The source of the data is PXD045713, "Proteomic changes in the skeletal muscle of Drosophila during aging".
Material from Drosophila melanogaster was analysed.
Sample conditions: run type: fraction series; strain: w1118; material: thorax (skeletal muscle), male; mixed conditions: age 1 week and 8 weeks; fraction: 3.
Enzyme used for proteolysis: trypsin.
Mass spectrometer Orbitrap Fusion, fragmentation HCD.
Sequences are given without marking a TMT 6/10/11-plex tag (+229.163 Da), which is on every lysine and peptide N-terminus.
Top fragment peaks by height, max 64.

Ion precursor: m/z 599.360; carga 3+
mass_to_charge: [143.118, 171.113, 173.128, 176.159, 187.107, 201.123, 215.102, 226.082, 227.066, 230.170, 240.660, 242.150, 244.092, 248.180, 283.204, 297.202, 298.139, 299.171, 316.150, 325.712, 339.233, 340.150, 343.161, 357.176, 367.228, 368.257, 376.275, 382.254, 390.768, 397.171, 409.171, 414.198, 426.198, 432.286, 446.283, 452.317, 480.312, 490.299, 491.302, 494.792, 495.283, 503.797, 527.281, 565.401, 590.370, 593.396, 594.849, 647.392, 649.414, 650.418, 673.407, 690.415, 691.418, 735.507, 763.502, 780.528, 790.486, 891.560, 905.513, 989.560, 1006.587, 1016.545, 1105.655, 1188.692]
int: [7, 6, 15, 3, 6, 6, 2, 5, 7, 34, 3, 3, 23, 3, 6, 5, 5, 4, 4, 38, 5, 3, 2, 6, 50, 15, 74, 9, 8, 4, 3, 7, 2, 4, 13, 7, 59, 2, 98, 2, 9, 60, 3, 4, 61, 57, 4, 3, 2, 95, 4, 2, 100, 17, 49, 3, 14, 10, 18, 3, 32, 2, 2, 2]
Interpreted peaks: 376.275 -> y1; 491.302 -> y2; 590.370 -> y3; 691.418 -> y4; 790.486 -> y5; 905.513 -> y6; 367.228 -> b1; 480.312 -> b2; 240.660 -> b2++; 593.396 -> b3; 297.202 -> b3++; 650.418 -> b4; 325.712 -> b4++; 763.502 -> b5; 382.254 -> b5++; 891.560 -> b6; 446.283 -> b6++; 1006.587 -> b7; 503.797 -> b7++; 1105.655 -> b8; 673.407 -> y4-H2O; 1016.545 -> y7-NH3; 989.560 -> b7-NH3; 494.792 -> b7-H2O++; 495.283 -> b7-NH3++; 1188.692 -> b9-H2O; 594.849 -> b9-H2O++; 339.233 -> a1; 452.317 -> a2; 565.401 -> a3; 735.507 -> a5; 143.118 -> int LG-CO; 171.113 -> int LG; 173.128 -> int VT-CO; 187.107 -> int DV-CO; 201.123 -> int VT; 215.102 -> int DV; 242.150 -> int LQ; 244.092 -> int QD; 298.139 -> int DVT-H2O; 299.171 -> int GLQ; 316.150 -> int DVT; 343.161 -> int QDV; 357.176 -> int LQD; 414.198 -> int GLQD; 230.170 -> intact tag
Best match: HLLGLQDVTVDK (prob. 99%)
Modifications: only the fixed ones
Calculated monoisotopic mass: 1795.0609 Da
Bonds covered: 11 of 11
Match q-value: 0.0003
Protein: Uncharacterized protein, isoform C (Dmel\CG9784, M9PHS8)